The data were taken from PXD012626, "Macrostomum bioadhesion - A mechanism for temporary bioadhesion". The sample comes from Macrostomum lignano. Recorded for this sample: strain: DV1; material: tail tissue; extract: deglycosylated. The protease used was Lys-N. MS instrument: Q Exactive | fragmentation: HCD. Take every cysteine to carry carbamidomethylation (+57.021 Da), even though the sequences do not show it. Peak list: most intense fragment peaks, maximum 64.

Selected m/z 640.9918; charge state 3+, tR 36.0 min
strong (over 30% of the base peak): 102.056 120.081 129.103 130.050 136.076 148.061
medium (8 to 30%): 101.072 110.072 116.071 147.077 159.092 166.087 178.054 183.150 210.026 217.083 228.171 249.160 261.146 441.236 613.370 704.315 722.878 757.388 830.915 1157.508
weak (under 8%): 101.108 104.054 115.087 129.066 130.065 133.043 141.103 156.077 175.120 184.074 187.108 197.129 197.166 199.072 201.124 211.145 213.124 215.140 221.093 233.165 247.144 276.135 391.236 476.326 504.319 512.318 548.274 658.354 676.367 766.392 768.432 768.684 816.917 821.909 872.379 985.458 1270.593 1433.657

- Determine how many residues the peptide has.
  Length: 17 residues.

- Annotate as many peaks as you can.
  a1: 101.108
E immonium: 102.056
y1-H2O: 130.050
Y immonium: 136.076
y1: 148.061
b2-NH3: 211.145
b2: 228.171
y2: 261.146
b3: 391.236
a4: 476.326
b4: 504.319
b12++: 658.354
b6: 676.367
b13++: 722.878
b14-H2O++: 757.388
b14++: 766.392
b15-H2O++: 821.909
b15++: 830.915

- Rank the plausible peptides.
  KVYIGDLPRDASESEIE
P(correct): 99%
Runners-up: none

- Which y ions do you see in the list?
  y1 and y2.

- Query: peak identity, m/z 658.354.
  Ion b12++ is the peak at m/z 658.354: the first 12 residues (KVYIGDLPRDAS), charge 2+.